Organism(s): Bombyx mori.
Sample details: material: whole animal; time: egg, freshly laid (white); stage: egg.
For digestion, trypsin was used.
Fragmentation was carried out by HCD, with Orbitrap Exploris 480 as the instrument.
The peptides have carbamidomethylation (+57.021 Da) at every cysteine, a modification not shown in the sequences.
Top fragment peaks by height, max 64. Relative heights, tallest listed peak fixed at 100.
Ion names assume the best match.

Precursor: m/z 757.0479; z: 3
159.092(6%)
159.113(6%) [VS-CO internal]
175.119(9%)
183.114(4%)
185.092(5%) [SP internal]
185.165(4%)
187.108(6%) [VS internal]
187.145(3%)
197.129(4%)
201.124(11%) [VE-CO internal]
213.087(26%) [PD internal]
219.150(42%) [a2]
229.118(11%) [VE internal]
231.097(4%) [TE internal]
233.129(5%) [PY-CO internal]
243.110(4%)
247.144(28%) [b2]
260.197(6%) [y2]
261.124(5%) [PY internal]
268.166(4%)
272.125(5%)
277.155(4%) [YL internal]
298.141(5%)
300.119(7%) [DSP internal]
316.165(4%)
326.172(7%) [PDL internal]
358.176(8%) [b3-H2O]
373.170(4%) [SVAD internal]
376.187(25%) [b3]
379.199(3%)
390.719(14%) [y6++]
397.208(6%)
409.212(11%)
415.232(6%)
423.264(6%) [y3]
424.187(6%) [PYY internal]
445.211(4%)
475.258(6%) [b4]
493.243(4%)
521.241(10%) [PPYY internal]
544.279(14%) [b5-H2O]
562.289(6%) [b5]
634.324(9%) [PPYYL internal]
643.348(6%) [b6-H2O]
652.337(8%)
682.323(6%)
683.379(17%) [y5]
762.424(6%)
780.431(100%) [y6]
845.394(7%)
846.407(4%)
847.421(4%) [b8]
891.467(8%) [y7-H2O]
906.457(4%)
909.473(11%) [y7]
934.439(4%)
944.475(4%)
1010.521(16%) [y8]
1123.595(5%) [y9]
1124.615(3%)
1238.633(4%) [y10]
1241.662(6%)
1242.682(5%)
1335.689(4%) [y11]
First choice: FVEVSVADSPDLTEPPYYLK
Estimated confidence: 0.99
Runners-up: none in contention
Calculated mass: 2268.1202 Da | Matched intensity: 76% | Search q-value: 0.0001